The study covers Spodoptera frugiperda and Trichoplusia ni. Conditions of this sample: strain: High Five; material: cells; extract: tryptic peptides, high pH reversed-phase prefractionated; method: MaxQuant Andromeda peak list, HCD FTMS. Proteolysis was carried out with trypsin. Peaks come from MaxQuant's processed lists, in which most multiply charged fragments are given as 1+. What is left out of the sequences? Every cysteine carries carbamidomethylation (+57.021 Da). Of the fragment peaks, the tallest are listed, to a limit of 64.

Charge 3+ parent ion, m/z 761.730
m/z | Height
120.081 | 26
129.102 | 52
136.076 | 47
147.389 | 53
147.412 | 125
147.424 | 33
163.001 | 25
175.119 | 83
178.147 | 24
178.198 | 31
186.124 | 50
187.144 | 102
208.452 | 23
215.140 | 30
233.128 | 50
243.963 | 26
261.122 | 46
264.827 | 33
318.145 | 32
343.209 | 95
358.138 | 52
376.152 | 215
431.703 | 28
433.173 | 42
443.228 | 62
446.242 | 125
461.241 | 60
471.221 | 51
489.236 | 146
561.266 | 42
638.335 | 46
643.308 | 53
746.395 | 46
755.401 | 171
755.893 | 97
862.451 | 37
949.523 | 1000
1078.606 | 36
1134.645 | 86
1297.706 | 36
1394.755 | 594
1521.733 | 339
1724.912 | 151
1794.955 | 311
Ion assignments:
175.119: y1 +R
343.209: y3 +PA
638.335: y6 +SAH
949.523: y9 +PTI
1134.645: y11 +GK
1297.706: y12 +Y
1394.755: y13 +P
755.401: y14++ +D
1794.955: y17 +ATI
376.152: b3 +[Gln->pyro-Glu]-QYT
489.236: b4 +L
746.395: y14-H2O++
358.138: b3-H2O
471.221: b4-H2O
643.308: b6-H2O
461.241: a4
186.124: internal-GK
187.144: internal-TL-CO
215.140: internal-TL
233.128: internal-PY-CO
261.122: internal-PY
318.145: internal-PYG
433.173: internal-DPYG
446.242: internal-PYGK
136.076: immonium Y
Hits:
  [Gln->pyro-Glu]-QYTLATIDPYGKPTISAHPAR [0.99]
Molecular formula: C104H159N27O31
Monoisotopic mass: 2282.1695 Da
Bonds covered: 10 of 20
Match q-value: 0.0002
Species: Trichoplusia ni
Measured neutral mass: 2282.168 Da
Order not fixed by the main ion series: Q1-T3, A5-I7, G11-K12, P13-I15, S16-H18, P19-A20